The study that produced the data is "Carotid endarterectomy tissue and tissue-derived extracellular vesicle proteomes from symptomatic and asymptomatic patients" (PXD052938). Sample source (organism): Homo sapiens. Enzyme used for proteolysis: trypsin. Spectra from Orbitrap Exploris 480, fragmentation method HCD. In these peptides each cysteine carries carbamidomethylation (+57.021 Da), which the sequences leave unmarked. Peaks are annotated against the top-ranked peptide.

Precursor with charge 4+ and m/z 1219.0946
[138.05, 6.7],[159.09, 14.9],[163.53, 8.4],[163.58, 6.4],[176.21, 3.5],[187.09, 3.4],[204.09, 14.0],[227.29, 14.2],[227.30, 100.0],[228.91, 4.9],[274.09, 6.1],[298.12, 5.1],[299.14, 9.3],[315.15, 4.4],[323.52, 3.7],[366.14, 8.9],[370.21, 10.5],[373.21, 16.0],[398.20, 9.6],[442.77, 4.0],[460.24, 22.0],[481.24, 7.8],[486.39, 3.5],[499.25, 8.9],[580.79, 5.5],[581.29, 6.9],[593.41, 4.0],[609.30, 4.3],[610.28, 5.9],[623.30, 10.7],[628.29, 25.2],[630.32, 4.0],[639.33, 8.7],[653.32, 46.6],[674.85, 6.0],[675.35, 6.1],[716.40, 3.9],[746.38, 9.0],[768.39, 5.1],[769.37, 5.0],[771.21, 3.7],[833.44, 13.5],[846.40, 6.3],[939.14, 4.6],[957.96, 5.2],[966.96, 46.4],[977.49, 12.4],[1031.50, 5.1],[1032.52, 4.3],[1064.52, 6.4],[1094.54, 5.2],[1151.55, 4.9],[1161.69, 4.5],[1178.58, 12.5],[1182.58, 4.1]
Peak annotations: none
First choice: unassigned
Neutral mass: 4872.349 Da